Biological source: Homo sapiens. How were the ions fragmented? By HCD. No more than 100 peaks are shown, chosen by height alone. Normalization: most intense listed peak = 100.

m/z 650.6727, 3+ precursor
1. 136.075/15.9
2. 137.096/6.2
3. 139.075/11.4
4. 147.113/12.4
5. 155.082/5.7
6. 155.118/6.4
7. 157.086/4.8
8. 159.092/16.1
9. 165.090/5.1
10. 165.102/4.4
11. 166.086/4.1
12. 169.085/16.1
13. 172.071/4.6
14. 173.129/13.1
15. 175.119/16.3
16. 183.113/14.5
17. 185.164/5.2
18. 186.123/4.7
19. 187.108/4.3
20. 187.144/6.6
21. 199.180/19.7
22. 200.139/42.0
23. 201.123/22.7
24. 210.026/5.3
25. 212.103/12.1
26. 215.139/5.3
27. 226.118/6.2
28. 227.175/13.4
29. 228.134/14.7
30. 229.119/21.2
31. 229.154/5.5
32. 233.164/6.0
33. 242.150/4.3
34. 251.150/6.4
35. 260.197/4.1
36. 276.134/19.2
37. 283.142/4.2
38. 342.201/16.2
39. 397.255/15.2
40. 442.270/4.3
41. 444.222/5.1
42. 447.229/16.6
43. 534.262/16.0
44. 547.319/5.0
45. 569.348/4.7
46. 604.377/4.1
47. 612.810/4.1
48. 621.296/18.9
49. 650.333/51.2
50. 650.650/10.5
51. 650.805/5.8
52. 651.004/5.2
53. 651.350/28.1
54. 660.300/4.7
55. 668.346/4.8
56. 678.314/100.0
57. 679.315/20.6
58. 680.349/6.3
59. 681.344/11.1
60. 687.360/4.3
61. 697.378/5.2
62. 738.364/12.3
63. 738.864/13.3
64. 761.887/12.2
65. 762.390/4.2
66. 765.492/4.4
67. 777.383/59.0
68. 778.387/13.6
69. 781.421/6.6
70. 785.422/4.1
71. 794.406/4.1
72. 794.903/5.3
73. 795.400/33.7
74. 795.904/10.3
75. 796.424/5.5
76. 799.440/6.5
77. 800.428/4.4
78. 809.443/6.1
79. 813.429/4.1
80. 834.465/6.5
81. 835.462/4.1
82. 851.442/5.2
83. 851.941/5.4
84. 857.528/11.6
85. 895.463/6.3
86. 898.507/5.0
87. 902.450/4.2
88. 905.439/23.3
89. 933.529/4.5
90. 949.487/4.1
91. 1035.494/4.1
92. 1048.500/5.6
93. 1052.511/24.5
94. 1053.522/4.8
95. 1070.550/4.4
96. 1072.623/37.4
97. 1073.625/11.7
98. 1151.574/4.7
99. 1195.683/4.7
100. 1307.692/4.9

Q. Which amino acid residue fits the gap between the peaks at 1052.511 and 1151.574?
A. The distance between the peaks is 99.063, which fits the residue mass of valine (V), 99.068.

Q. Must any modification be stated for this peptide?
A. No reportable modification.

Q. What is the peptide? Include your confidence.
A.
1. LDLLGTWVFQVGSSGSQR - 99%

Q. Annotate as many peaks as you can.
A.
159.092: W immonium
175.119: y1
201.123: a2
229.119: b2
342.201: b3
444.222: y9-18^2
447.229: y4
534.262: y5
621.296: y6
660.300: y7-18
678.314: y7
679.315: y7 iso1
777.383: y8
778.387: y8 iso1
781.421: b7-18
799.440: b7
898.507: b8
905.439: y9
1035.494: y10-17
1052.511: y10
1053.522: y10 iso1
1151.574: y11

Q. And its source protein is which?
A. Dipeptidyl peptidase 1 (CTSC, P53634), residues 33 to 50.

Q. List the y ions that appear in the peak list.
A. y1, y4, y5, y6, y7, y8, y9, y10 and y11.

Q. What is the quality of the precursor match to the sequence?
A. The m/z calculates to 650.6742, so the error is -2.3 ppm.

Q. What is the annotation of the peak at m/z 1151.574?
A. What appears at m/z 1151.574 is y11, namely the last 11 residues (VFQVGSSGSQR), charge 1+.